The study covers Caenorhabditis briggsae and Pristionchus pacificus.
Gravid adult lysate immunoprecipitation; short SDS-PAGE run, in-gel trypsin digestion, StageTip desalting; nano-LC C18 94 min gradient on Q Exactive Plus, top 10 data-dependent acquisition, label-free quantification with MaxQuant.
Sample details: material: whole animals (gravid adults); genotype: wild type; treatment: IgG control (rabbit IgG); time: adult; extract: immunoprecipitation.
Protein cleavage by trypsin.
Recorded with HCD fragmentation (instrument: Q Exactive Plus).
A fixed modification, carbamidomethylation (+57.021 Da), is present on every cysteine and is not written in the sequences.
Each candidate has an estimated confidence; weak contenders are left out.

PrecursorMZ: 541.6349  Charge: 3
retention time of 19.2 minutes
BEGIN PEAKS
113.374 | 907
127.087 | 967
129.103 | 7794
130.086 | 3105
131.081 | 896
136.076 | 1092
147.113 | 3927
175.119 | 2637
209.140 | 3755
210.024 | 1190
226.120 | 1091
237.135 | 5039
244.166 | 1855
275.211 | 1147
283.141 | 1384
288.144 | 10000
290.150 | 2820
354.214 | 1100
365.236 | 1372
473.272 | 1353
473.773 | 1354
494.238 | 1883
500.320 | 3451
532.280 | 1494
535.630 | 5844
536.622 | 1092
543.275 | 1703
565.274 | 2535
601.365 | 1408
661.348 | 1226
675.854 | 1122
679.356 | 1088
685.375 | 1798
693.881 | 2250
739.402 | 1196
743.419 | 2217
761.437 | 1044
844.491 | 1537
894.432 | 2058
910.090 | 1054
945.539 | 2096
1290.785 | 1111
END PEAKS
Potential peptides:
1. HVQEALTDKTPQKK: 99%
Modifications: none; Monoisotopic mass: 1621.8788 Da; Protein's organism: Pristionchus pacificus; Neutral mass: 1621.883 Da; Order taken from the database: Q3-E4, P11-Q12
Annotation: 129.103 = y1-H2O | 130.086 = y1-NH3 | 147.113 = y1 | 209.140 = a2 | 226.120 = internal PQ | 237.135 = b2 | 275.211 = y2 | 283.141 = b5++ | 354.214 = internal PQK | 365.236 = y6++ | 473.272 = y8++ | 473.773 = y8++ M+1 | 494.238 = b4 | 500.320 = y4 | 535.630 = prec-H2O+++ | 565.274 = b5 | 601.365 = y5 | 685.375 = y12-NH3++ | 693.881 = y12++ | 743.419 = y13++ | 844.491 = y7 | 894.432 = b8 | 945.539 = y8